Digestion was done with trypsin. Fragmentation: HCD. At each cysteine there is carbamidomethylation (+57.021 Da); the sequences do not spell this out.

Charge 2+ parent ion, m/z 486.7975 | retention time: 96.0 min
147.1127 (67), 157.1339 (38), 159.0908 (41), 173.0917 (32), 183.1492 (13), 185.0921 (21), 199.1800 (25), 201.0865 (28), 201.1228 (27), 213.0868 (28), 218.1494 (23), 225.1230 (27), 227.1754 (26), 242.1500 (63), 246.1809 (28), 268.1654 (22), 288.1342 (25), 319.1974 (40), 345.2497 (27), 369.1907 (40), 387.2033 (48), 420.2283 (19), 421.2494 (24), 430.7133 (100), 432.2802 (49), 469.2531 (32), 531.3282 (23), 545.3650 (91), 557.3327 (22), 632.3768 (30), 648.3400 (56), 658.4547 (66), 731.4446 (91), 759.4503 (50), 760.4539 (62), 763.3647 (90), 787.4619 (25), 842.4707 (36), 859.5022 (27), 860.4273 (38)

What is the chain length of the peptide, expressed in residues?
The peptide has 8 residues.

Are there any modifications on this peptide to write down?
None.

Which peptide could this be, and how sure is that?
IQVTWVVK (99%)

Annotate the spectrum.
ion	m/z
y1	147.1127
imm. W	159.0908
b2-NH3	225.1230
b2	242.1500
y2	246.1809
y3	345.2497
internal-VTW-H2O	369.1907
internal-VTW	387.2033
y7-H2O++	421.2494
y4	531.3282
y5	632.3768
y6	731.4446
y7-NH3	842.4707
y7	859.5022

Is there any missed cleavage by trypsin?
It has none.

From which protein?
Uncharacterized protein (B9G79_17870, A0A1Z3NCW0, Bdellovibrio bacteriovorus), residues 20 to 27 (other genes whose proteins hold it: 3).

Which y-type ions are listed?
y1, y2, y3, y4, y5, y6 and y7.